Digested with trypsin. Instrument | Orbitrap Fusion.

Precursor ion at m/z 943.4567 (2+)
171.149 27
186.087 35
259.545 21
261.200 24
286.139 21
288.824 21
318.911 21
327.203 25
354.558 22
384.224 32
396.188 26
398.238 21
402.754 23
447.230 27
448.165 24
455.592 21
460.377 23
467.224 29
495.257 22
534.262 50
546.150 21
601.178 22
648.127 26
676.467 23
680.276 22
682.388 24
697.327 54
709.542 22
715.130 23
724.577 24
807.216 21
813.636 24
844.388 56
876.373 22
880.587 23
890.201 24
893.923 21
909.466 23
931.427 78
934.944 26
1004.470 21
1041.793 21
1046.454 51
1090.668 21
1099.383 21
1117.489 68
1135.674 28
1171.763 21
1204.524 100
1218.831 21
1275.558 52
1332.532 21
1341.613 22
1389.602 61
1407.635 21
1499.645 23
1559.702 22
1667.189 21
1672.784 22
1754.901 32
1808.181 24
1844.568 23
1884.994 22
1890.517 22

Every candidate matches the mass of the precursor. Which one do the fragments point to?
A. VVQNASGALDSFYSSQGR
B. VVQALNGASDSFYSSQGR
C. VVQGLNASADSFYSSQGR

C fits best.

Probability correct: 99%
Peak assignments:
447.230,y4
534.262,y5
697.327,y6
844.388,y7
931.427,y8
1046.454,y9
1117.489,y10
1204.524,y11
1275.558,y12
1389.602,y13
1559.702,y15
893.923,y17^2
327.203,b3
384.224,b4
682.388,b7
171.149,a2
934.944,precursor-NH3^2
186.087,int. QG
398.238,int. VQGL